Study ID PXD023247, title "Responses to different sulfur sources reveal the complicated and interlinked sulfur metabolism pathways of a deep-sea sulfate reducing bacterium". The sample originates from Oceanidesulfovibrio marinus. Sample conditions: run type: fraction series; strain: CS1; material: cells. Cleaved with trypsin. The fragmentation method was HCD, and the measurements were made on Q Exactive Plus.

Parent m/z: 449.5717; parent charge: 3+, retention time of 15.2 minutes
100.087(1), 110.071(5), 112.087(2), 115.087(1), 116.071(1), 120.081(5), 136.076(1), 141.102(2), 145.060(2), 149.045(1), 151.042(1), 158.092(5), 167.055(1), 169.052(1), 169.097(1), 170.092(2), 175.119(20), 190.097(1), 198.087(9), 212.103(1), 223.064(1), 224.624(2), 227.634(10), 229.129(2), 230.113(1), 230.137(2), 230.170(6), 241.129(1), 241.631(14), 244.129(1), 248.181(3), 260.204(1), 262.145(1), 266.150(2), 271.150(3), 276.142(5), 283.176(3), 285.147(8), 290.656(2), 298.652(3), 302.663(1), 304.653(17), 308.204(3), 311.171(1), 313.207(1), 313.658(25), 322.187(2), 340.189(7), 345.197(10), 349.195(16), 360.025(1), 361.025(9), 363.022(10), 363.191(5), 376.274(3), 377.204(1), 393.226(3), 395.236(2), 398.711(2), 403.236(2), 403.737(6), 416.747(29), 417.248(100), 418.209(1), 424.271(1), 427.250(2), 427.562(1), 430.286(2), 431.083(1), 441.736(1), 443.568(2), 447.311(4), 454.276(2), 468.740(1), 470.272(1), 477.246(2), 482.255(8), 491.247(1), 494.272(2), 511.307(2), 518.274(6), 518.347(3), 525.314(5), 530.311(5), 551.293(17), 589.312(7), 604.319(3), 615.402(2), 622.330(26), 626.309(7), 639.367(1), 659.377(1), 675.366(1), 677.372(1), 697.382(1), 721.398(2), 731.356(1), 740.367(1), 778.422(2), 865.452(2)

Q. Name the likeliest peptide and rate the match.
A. (+229.16)-N(+0.98)HSGVAGTAFR
Estimated probability: 0.99

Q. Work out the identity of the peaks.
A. imm H at 110.071; imm R-NH3 at 112.087; imm F at 120.081; y1-NH3+ at 158.092; y1+ at 175.119; internal AGT-H2O at 212.103; internal AGT at 230.113; cleaved tag at 230.170; b2++ at 241.631; internal SGV at 244.129; b3-H2O++ at 276.142; b3++ at 285.147; y6-H2O++ at 302.663; b4-H2O++ at 304.653; b4++ at 313.658; y2+ at 322.187; b1+ at 345.197; b5++ at 363.191; y3+ at 393.226; b6++ at 398.711; precursor-H2O+++ at 443.568; b8-H2O++ at 468.740; y4-NH3+ at 477.246; b2+ at 482.255; y4+ at 494.272; y5+ at 551.293; y6-H2O+ at 604.319; y6+ at 622.330; b4+ at 626.309; y7+ at 721.398; y8+ at 778.422; y9+ at 865.452